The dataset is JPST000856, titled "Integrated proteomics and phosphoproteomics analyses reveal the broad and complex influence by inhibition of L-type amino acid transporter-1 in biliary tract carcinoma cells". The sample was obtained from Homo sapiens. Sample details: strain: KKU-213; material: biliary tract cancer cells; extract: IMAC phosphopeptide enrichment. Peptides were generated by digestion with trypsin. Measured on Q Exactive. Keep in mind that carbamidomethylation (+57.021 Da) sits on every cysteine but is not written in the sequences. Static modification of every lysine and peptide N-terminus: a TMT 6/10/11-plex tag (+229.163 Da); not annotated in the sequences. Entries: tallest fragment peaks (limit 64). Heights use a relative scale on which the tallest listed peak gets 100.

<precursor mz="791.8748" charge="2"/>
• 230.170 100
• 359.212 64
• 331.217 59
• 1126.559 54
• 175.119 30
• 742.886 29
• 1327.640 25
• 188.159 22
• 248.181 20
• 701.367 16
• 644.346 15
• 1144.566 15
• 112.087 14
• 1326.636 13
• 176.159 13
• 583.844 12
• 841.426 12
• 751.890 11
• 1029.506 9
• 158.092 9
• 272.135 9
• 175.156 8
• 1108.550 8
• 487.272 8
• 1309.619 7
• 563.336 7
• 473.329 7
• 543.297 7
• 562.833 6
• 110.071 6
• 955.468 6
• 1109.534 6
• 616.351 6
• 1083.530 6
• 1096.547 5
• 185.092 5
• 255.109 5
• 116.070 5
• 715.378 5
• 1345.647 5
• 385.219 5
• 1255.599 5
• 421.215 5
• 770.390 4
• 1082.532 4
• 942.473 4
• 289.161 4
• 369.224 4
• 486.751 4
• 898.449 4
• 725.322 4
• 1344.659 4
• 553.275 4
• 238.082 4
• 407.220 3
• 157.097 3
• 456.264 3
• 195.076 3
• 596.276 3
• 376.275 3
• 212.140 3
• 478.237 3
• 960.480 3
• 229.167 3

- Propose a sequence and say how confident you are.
  EPSTAS[+79.9663]GGGQLNR
Confidence: confident, 98%

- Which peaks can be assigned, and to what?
    175.119 y1
  289.161 y2
  701.367 y7
  359.212 b1
  456.264 b2
  543.297 b3
  644.346 b4
  715.378 b5
  158.092 y1-NH3
  272.135 y2-NH3
  385.219 y3-NH3
  770.390 y8-H3PO4
  421.215 y9-H3PO4 2+
  942.473 y10-H3PO4
  1029.506 y11-H3PO4
  1126.559 y12-H3PO4
  841.426 b7-H3PO4
  898.449 b8-H3PO4
  955.468 b9-H3PO4
  1083.530 b10-H3PO4
  331.217 a1
  616.351 a4
  742.886 prec-H3PO4 2+
  157.097 internal PS-CO
  185.092 internal PS
  112.087 imm. R-NH3
  230.170 intact tag